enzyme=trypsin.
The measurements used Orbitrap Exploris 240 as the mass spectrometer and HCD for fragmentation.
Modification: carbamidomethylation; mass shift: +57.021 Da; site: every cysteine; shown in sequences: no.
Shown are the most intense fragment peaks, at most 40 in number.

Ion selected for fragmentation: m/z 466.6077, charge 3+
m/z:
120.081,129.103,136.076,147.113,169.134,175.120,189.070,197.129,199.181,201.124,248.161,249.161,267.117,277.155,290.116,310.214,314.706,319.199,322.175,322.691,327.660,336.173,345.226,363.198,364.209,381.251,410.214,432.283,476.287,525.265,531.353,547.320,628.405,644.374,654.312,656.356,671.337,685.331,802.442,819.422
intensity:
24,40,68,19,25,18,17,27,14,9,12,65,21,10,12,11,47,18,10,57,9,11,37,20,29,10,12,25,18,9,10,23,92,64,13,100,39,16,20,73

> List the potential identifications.
VEKGEQVPVIATK (near certain)

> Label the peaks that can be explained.
- 129.103: y1-H2O
- 147.113: y1
- 201.124: a2
- 248.161: y2
- 310.214: internal PVI
- 314.706: y6++
- 319.199: y3
- 327.660: b6-NH3++
- 336.173: b6++
- 381.251: internal PVIA
- 432.283: y4
- 525.265: b5-H2O
- 531.353: y5
- 628.405: y6
- 654.312: b6-NH3
- 671.337: b6

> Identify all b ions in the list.
b6.

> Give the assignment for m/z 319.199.
That peak, m/z 319.199, is y3: the last 3 residues (ATK), charge 1+.